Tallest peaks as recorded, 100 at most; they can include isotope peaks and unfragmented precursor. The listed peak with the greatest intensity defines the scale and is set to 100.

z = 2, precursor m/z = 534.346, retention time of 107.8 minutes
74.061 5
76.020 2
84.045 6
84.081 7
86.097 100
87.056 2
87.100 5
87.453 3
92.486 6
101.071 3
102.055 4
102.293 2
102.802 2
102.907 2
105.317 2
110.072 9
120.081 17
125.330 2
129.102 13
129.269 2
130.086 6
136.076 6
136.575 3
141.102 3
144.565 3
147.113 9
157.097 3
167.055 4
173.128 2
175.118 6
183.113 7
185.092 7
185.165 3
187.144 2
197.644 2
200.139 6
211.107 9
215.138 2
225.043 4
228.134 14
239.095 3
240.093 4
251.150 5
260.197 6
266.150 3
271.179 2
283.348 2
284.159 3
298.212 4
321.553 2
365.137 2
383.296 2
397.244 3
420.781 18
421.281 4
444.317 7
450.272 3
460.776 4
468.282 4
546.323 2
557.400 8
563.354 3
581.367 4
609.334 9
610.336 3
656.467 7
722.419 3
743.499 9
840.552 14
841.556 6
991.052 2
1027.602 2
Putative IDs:
1. INPSVLALLK [0.99]
Mods: none
Calculated mass: 1066.6750 Da
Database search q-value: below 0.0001
Protein: NADH dehydrogenase [ubiquinone] 1 alpha subcomplex assembly factor 3 (ndufaf3, A0A8P4GFA8)
Location: 131-140
Organism: Dicentrarchus labrax
Precursor neutral mass: 1066.677 Da
Order taken from the database: I1-N2, A7-L8
Labelled peaks:
- 147.113: y1
- 260.197: y2
- 444.317: y4
- 557.400: y5
- 656.467: y6
- 743.499: y7
- 840.552: y8
- 420.781: y8^2
- 228.134: b2
- 129.102: y1-H2O
- 130.086: y1-NH3
- 211.107: b2-NH3
- 200.139: a2
- 157.097: internal PS-CO
- 185.092: internal PS
- 266.150: internal PSV-H2O
- 284.159: internal PSV
- 298.212: internal LAL
- 397.244: internal PSVL
- 468.282: internal PSVLA
- 581.367: internal PSVLAL
- 84.081: immonium K-NH3
- 86.097: immonium L/I
- 87.056: immonium N
- 87.100: immonium L/I 13C
- 421.281: y8^2 13C
- 841.556: y8 13C

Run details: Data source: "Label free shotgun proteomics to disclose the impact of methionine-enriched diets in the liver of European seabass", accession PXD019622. The sample was obtained from Dicentrarchus labrax. Sample conditions: material: liver; time: 85 days of feeding. Proteolysis: trypsin. Source instrument: Q Exactive.